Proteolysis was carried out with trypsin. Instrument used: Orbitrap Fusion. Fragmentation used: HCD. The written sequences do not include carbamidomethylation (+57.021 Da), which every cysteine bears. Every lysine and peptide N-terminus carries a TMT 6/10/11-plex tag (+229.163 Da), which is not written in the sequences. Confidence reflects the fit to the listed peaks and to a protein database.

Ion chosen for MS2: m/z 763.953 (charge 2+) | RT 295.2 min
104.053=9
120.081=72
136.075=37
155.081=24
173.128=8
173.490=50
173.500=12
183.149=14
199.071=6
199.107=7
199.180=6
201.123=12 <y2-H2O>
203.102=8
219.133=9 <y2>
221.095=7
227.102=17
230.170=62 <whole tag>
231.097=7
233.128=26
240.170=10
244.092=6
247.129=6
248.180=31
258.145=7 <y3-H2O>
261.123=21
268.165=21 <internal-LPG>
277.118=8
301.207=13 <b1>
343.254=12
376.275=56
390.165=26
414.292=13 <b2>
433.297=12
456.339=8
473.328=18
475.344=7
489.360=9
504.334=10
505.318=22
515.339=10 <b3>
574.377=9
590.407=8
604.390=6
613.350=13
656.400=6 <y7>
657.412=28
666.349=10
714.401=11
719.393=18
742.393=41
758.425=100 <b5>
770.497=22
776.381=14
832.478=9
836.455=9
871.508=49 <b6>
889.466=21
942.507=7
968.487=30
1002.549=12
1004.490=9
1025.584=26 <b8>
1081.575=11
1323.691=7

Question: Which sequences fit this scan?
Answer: AITQDLPGLLGSL, probability 0.99